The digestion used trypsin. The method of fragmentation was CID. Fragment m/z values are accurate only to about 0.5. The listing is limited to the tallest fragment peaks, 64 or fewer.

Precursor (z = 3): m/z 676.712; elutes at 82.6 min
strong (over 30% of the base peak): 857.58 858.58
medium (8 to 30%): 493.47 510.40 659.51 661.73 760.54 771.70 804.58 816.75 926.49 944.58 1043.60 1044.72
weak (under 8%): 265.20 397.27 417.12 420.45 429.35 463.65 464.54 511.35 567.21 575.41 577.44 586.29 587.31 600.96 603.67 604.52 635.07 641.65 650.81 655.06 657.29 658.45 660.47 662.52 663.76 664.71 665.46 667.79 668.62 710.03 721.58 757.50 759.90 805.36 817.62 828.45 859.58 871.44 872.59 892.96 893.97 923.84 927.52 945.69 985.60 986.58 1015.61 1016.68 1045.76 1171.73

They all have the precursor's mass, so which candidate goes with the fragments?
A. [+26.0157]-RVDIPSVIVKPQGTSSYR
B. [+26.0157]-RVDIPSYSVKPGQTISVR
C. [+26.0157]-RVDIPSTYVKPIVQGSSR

Best fit: B
Matched b and y ions by option: 8 for A, 19 for B and 8 for C.

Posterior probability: 0.85
Assigned peaks: y5 575.41; y7 760.54; y9 985.60; y9²⁺ 493.47; y15²⁺ 816.75; b3 397.27; b4 510.40; b8 944.58; b9 1043.60; b11²⁺ 635.07; b2-NH3 265.20; b8-H2O 926.49; y8 or b7 857.58; b4 isotope 511.35; b8 isotope 945.69; y9 isotope 986.58; b9 isotope 1044.72